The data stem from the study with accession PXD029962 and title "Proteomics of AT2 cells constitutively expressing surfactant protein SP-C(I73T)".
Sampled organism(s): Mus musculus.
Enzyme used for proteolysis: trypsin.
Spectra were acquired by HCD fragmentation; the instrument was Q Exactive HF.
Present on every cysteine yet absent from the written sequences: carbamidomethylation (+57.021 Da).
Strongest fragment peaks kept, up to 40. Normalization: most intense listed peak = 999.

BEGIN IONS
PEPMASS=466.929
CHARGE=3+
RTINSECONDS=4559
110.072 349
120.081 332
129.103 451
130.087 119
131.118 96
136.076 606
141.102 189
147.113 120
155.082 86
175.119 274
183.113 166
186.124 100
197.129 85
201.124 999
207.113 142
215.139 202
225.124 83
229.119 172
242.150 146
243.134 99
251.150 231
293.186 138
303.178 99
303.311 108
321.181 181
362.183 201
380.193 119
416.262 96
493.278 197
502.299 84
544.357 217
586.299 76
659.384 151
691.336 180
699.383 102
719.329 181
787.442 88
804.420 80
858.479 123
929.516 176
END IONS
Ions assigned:
- a(2), 201.124
- y(1), 175.119
- y(4), 544.357
- y(8), 929.516
- b(2), 229.119
- y(5), 659.384
- y(7), 858.479
- y(2), 303.178
- y(3), 416.262
- y(6), 787.442
Suggested sequence: DLLQAAQDKLQR
ID confidence: confident, 99%
Share of listed intensity explained: 31% | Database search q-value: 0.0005 | Protein: Laminin subunit beta-2 (Lamb2, Q61292) | Measured neutral mass: 1397.765 Da | Order not fixed by the main ion series: D1-L2, L3-Q4